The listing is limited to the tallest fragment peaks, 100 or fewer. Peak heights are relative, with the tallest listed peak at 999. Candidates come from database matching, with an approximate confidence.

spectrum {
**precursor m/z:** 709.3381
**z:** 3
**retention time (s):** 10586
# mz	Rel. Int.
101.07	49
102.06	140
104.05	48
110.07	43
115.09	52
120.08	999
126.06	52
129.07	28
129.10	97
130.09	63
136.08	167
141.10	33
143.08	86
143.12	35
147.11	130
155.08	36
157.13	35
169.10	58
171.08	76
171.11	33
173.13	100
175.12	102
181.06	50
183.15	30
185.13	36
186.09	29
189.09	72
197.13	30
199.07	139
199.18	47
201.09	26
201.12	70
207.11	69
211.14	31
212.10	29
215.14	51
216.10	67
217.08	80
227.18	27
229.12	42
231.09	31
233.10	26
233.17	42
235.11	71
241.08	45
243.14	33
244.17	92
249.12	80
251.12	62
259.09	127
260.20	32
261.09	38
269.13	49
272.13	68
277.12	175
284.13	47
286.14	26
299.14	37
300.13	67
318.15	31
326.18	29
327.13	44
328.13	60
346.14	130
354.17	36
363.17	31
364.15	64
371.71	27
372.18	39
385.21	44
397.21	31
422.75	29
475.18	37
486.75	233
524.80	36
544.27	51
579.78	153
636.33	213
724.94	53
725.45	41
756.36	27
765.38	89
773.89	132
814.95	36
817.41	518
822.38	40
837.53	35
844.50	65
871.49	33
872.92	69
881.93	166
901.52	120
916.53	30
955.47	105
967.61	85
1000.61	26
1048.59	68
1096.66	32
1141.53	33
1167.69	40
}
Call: ESFESQFLADTERFYTR (prob. 99%)
Formula: C95H136N24O32
Calculated monoisotopic mass: 2124.9752 Da
Explained intensity: 56%
Backbone bonds with an ion: 10 of 16
Source protein: Cullin-1 (CUL1, Q13616)
Residues whose order the peaks leave open: E1-S2, Q6-F7, T11-E12, R13-T16
Peak identities:
- 101.07: imm. Q
- 102.06: a1
- 120.08: imm. F
- 136.08: imm. Y
- 157.13: int(LA-CO)
- 175.12: y1
- 185.13: int(LA)
- 189.09: a2
- 199.07: b2-H2O
- 207.11: int(SF-CO)
- 216.10: int(SQ)
- 217.08: b2
- 235.11: int(SF)
- 249.12: int(FE-CO)
- 277.12: int(FE)
- 346.14: b3-H2O
- 363.17: int(SQF)
- 364.15: b3
- 371.71: y5^2+
- 475.18: b4-H2O
- 486.75: y7^2+
- 544.27: y8^2+
- 579.78: y9^2+
- 636.33: y10^2+
- 765.38: y12-NH3^2+
- 773.89: y12^2+
- 817.41: y13^2+
- 872.92: y14-H2O^2+
- 881.93: y14^2+
- 955.47: y15^2+
- 1141.53: y9-NH3

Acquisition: The sample was sourced from Homo sapiens. The proteins underwent trypsin digestion. These are HCD spectra.